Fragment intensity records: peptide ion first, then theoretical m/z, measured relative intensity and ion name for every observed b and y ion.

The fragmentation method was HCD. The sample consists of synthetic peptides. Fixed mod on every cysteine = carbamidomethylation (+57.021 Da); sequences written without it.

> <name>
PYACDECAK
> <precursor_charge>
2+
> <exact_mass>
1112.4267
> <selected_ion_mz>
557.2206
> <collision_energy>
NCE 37
# Peak m/z,rel. int.,assignment
853.318,1000,y7
147.113,912,y1
261.123,727,b2
1016.381,628,y8
782.281,310,y6
378.181,284,y3
$$$$

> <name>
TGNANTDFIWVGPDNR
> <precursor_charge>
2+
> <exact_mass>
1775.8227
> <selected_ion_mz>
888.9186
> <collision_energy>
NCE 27
# Peak m/z,rel. int.,assignment
558.263,1000,y5
843.411,629,y7
657.331,334,y6
289.162,172,y2
956.495,164,y8
501.242,142,y4
273.119,131,b3
1219.574,127,b11
1103.563,120,y9
1218.590,114,y10
344.156,97,b4
1319.638,93,y11
1433.681,86,y12
934.427,58,b9
458.199,53,b5
674.274,50,b7
821.342,47,b8
1120.506,27,b10
1504.718,26,y13
175.119,20,y1
159.076,19,b2
404.189,8,y3
1276.596,6,b12
1488.675,5,b14
1618.761,2,y14
$$$$

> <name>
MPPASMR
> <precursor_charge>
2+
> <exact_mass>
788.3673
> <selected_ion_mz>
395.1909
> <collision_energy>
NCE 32
# Peak m/z,rel. int.,assignment
561.281,1000,y5
658.334,212,y6
329.671,210,y6 2+
281.144,205,y5 2+
175.119,121,y1
464.229,112,y4
393.191,44,y3
229.101,19,b2
326.153,11,b3
$$$$

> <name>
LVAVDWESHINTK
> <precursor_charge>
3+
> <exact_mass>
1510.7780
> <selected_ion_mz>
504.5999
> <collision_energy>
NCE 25
# Peak m/z,rel. int.,assignment
650.320,1000,y11 2+
213.160,217,b2
699.854,187,y12 2+
565.267,149,y9 2+
614.801,116,y10 2+
699.378,70,y6
507.754,68,y8 2+
147.113,64,y1
1129.527,45,y9
828.421,43,y7
284.197,39,b3
362.203,30,y3
1014.500,23,y8
248.160,22,y2
632.820,19,b11 2+
$$$$

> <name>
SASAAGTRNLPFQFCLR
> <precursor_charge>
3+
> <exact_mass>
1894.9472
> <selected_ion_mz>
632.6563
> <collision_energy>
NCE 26
# Peak m/z,rel. int.,assignment
790.412,1000,y13 2+
869.446,982,y15 2+
754.893,951,y12 2+
870.429,530,y6
159.076,413,b2
825.930,408,y14 2+
967.482,317,y7
484.245,245,y7 2+
723.361,177,y5
595.302,175,y4
246.108,145,b3
929.480,143,b10
726.382,97,y11 2+
816.396,91,b9
388.183,66,b5
465.244,55,b10 2+
317.146,53,b4
448.234,52,y3
861.425,50,b16 2+
408.702,44,b9 2+
675.859,39,y10 2+
175.119,33,y1
904.965,20,y16 2+
288.203,20,y2
513.770,19,b11 2+
540.787,16,y8 2+
362.184,15,y5 2+
702.353,14,b8
1173.601,12,b12
298.155,12,y4 2+
651.333,8,b13 2+
1194.609,7,y9
1080.566,6,y8
587.304,6,b12 2+
724.868,6,b14 2+
445.204,5,b6
351.680,5,b8 2+
435.718,3,y6 2+
$$$$

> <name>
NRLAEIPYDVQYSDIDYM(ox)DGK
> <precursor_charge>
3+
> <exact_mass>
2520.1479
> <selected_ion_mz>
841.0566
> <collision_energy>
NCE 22
# Peak m/z,rel. int.,assignment
697.399,1000,b6
1059.430,579,y9
1222.493,504,y10
731.870,342,b12 2+
1072.542,338,b9
912.885,333,y15 2+
744.287,286,y6
650.338,257,b11 2+
586.309,255,b10 2+
1171.611,248,b10
972.398,243,y8
536.775,237,b9 2+
1299.669,160,b11
1350.552,150,y11
857.371,138,y7
611.750,131,y10 2+
832.899,130,b14 2+
675.780,125,y11 2+
584.315,114,b5
629.260,102,y5
957.515,96,b8
775.386,88,b13 2+
725.314,58,y12 2+
466.197,58,y4
889.441,57,b15 2+
319.161,53,y3
397.730,45,b7 2+
946.955,44,b16 2+
204.134,39,y2
1028.487,33,b17 2+
455.272,32,b4
969.427,31,y16 2+
1449.620,23,y12
1102.004,13,b18 2+
1159.518,12,b19 2+
1564.647,11,y13
384.235,10,b3
271.151,9,b2
147.113,5,y1
$$$$